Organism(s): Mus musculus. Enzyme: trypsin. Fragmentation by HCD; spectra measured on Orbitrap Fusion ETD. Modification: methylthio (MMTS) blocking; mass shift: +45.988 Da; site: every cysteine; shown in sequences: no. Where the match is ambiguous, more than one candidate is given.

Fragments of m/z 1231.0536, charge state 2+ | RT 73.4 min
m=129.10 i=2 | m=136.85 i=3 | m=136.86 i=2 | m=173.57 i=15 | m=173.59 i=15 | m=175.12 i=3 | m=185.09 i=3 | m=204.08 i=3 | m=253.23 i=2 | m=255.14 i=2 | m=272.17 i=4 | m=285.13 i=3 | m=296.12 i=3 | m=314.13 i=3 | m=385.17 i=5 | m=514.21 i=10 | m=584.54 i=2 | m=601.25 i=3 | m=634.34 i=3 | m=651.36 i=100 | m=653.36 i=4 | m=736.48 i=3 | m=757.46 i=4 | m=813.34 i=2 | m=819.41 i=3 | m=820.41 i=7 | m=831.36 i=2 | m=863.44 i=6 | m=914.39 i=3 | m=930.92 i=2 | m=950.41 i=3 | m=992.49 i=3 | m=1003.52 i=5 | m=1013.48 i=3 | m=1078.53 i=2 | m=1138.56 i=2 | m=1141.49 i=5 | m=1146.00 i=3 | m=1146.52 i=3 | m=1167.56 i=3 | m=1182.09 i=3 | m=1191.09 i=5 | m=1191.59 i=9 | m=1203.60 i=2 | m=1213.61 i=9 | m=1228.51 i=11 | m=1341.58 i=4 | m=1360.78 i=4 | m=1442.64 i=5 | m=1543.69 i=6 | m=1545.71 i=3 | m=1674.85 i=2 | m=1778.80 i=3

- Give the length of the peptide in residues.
  23 residues in total.

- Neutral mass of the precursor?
  It is 2460.093 Da, since (m/z − 1.00728) × 2 gives that value.

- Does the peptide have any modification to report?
  None to report.

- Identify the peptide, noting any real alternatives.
    GIPSEAESFTTLSCEPDPPNAPR, 99%

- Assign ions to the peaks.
  175.12: y1; 272.17: y2; 651.36: y6; 863.44: y8; 992.49: y9; 1141.49: y10; 1228.51: y11; 1341.58: y12; 1442.64: y13; 1543.69: y14; 1146.00: y21++; 255.14: y2-NH3; 634.34: y6-NH3; 185.09: int PS; 296.12: int PSE-H2O; 314.13: int PSE; 385.17: int PSEA; 514.21: int PSEAE; 601.25: int PSEAES

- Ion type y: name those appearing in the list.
  y1, y2, y6, y8, y9, y10, y11, y12, y13, y14 and y21.

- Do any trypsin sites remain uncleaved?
  There are none.

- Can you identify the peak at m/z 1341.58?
  m/z 1341.58: y12, the last 12 residues (LSCEPDPPNAPR), charge 1+.